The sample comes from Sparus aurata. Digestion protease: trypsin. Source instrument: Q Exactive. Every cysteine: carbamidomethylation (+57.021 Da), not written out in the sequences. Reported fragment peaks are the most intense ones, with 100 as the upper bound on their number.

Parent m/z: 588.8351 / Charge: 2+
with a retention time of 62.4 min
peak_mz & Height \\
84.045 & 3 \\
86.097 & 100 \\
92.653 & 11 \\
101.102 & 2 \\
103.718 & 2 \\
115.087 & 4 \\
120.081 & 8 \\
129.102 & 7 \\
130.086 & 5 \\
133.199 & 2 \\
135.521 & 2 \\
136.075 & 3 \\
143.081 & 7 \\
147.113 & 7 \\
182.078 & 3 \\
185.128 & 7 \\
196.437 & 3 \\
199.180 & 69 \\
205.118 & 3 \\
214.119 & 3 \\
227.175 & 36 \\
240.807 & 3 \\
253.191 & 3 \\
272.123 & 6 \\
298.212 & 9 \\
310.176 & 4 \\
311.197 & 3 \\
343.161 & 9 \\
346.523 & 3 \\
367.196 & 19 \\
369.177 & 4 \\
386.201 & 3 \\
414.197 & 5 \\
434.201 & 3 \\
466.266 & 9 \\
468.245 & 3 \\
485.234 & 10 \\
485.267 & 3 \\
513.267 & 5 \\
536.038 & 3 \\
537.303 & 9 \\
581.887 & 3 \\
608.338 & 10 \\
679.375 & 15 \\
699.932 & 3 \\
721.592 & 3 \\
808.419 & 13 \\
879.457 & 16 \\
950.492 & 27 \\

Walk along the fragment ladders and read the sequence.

The precursor at m/z 588.8351 with charge 2+ has a neutral mass of 1175.656 Da.

y-ion series, C-terminus onward, starting at 19.018 (water plus a proton):
y1 147.113: +128.095 = K
y2 310.176: +163.063 = Y
y3 367.196: +57.020 = G
y4 466.266: +99.070 = V
y5 537.303: +71.037 = A
y6 608.338: +71.035 = A
y7 679.375: +71.037 = A
y8 808.419: +129.044 = E
y9 879.457: +71.038 = A
y10 950.492: +71.035 = A
Step from the final y ion to the whole peptide (MH+): 226.17 = tentatively L/I + L/I

b series read N-terminus first; origin at a proton (1.007):
b2 227.175: +226.168 = tentatively L/I + L/I
b3 298.212: +71.037 = A

Together the steps give <gap 226.168>AAEAAAVGYK, with each open stretch written as its mass.

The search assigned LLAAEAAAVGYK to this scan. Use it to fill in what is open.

- LL: calculated 226.168, observed 226.168
Calculated mass 1175.655 Da; observed 1175.656 Da.

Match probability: 99%
Identified fragments:
y1: 147.113
y2: 310.176
y3: 367.196
y4: 466.266
y5: 537.303
y6: 608.338
y7: 679.375
y8: 808.419
y9: 879.457
y10: 950.492
b2: 227.175
b3: 298.212
y1-H2O: 129.102
y1-NH3: 130.086
a2: 199.180
int AA-CO: 115.087
int AA: 143.081
int LA: 185.128
int AAA: 214.119
int AAE: 272.123
int AAEA: 343.161
imm E-H2O: 84.045
imm L/I: 86.097
imm Y: 136.075